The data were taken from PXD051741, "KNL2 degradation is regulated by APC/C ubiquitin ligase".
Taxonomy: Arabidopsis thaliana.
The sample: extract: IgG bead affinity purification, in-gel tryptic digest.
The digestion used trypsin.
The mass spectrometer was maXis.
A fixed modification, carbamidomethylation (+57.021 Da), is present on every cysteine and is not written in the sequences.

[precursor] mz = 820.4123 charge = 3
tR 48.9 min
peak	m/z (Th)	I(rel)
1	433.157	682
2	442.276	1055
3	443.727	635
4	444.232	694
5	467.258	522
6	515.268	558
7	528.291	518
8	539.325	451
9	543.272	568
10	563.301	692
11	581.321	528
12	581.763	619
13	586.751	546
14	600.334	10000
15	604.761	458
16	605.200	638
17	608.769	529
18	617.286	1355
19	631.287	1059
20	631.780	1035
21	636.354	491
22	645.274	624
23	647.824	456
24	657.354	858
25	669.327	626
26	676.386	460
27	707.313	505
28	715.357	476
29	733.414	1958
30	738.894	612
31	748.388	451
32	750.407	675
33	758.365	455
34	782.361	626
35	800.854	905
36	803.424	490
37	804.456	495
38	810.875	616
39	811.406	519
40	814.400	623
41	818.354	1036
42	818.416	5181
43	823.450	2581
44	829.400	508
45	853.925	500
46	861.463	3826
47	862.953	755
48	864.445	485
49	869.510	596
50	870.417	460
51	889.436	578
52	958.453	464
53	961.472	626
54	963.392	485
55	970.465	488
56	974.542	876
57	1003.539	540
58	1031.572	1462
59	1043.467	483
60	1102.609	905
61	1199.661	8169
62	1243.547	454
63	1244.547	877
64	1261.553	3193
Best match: ESSENGKTENLAPAGLGAGLTSLDK
Estimated probability: 90%
Calculated mass: 2458.2187 Da
Error: -1.5 ppm
Matched intensity: 45%
Measured neutral mass: 2458.215 Da
Peak labels:
m/z 433.157: b(4)
m/z 467.258: int PAGLGA
m/z 563.301: y(5)
m/z 586.751: b(11)-NH3^2
m/z 600.334: y(13)^2
m/z 676.386: y(6)
m/z 733.414: y(7)
m/z 748.388: y(23)^3
m/z 804.456: y(8)
m/z 814.400: p-H2O^3
m/z 861.463: y(9)
m/z 974.542: y(10)
m/z 1031.572: y(11)
m/z 1102.609: y(12)
m/z 1199.661: y(13)
m/z 1243.547: b(12)-NH3